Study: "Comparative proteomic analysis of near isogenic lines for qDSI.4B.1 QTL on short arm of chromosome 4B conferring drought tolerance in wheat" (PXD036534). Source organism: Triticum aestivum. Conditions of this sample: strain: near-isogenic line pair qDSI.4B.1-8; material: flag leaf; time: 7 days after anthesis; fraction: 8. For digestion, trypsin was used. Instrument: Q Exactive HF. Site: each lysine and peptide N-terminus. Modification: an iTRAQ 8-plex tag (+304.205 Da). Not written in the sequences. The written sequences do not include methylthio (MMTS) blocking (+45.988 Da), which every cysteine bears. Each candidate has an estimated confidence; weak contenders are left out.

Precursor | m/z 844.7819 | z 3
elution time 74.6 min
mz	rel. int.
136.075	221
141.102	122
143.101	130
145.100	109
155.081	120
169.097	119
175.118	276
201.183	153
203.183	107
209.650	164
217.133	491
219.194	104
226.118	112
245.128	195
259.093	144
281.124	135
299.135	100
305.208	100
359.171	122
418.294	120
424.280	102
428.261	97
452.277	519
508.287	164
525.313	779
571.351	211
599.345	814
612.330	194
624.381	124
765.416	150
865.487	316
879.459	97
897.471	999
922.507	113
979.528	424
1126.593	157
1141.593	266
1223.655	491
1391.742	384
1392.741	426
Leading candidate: FFPSNPFPAPFGGPGSVPPGVR, probability 99%
Modified residues: only the fixed ones | Calculated monoisotopic mass: 2531.3268 Da | Error: -1.2 ppm | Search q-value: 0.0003 | Species: Triticum aestivum
Ion assignments:
- 141.102: int(PA-CO)
- 155.081: int(GP)
- 169.097: int(PA)
- 175.118: y1
- 217.133: int(FP-CO)
- 245.128: int(FP)
- 281.124: int(PSN-H2O)
- 299.135: int(PSN)
- 359.171: int(NPF)
- 428.261: y4
- 452.277: b1
- 508.287: y5-NH3
- 525.313: y5
- 571.351: a2
- 599.345: b2
- 612.330: y13²⁺
- 624.381: y6
- 765.416: b4-H2O
- 865.487: y9
- 879.459: b5-H2O
- 897.471: b5
- 922.507: y10
- 979.528: y11
- 1126.593: y12
- 1141.593: b7
- 1223.655: y13
- 1391.742: y15
- 1392.741: y15+i